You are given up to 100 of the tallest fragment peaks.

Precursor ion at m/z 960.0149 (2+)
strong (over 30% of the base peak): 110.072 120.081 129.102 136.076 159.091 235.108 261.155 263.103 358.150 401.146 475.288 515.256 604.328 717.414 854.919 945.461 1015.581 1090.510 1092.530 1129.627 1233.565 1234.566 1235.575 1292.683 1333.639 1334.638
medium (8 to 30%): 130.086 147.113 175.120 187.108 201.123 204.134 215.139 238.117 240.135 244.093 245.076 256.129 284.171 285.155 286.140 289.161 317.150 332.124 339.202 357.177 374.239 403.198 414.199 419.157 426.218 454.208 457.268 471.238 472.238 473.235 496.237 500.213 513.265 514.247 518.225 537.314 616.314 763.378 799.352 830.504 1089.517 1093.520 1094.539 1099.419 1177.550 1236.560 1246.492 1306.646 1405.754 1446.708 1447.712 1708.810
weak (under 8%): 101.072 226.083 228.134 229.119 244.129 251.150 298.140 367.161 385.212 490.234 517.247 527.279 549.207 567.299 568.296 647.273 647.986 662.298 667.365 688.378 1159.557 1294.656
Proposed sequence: VGLN(+0.98)ELYNGQILETIGGK
Estimated confidence: 0.80
Also possible: VGLNELYNGQILETIGGK via the M+1 peak, probability 0.20
Protein match: Periostin (POSTN, Q15063) | Position in protein: 438-455 | Measured neutral mass: 1918.015 Da
Marked peaks (first sequence): y1 +K at 147.113 | y2 +G at 204.134 | y3 +G at 261.155 | y4 +I at 374.239 | y5 +T at 475.288 | y6 +E at 604.328 | y7 +L at 717.414 | y8 +I at 830.504 | y10 +GQ at 1015.581 | y11 +N at 1129.627 | y12 +Y at 1292.683 | y13 +L at 1405.754 | b4 at 385.212 | b5 +E at 514.247 | b10 at 1089.517 | y1-17 at 130.086 | y2-17 at 187.108 | y3-17 at 244.129 | b5-18 at 496.237 | a2 at 129.102 | int. IGG at 228.134 | int. GLN(+0.98) at 286.140 | int. ILET at 457.268 | Imm-Q at 101.072 | Imm-Y at 136.076

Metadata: Organism of origin: Homo sapiens. Recorded for this sample: material: tumor tissue; clinical group: adamantinomatous craniopharyngioma. Proteolysis: trypsin. Acquisition: HCD on Q Exactive Plus.